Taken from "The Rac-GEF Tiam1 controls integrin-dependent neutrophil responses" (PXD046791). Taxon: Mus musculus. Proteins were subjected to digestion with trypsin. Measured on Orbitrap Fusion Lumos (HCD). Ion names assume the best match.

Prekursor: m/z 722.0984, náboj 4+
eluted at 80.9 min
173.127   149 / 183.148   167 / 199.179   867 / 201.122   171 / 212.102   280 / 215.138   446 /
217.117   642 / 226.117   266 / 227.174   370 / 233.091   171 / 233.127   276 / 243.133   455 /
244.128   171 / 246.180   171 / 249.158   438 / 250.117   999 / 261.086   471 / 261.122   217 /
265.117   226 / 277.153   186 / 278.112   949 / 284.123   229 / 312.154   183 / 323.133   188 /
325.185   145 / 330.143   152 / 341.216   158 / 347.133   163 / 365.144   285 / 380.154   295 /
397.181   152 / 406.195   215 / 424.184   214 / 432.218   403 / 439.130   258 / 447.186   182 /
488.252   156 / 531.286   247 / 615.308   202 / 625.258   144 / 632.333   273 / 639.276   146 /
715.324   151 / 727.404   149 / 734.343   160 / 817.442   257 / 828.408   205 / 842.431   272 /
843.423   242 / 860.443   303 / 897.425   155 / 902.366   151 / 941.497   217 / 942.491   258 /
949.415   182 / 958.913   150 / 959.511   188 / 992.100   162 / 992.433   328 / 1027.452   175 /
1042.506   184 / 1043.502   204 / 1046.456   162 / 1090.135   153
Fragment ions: {"432.218": "y4+", "531.286": "y5+ +V", "632.333": "y6+ +T", "860.443": "y8+ +DL", "959.511": "y9+ +V", "278.112": "b2+ +NY", "365.144": "b3+ +S", "625.258": "b5+ +PY", "902.366": "b7+ +YN", "244.128": "y2-NH3+", "615.308": "y6-NH3+", "727.404": "y7-H2O+", "842.431": "y8-H2O+", "843.423": "y8-NH3+", "941.497": "y9-H2O+", "942.491": "y9-NH3+", "261.086": "b2-NH3+", "347.133": "b3-H2O+", "250.117": "a2+", "424.184": "int PYY", "639.276": "int PYYNT"}
What it could be:
  NYSPYYNTIDDLKDQ[Ammonia-loss]IVDLTVGNNK (prob. 20%)
  NYSPYYN[Ammonia-loss]TIDDLKDQIVDLTVGNNK (prob. 15%)
  something unlisted (prob. 65%)
The fragments leave the site open.
Neutral mass: 2884.364 Da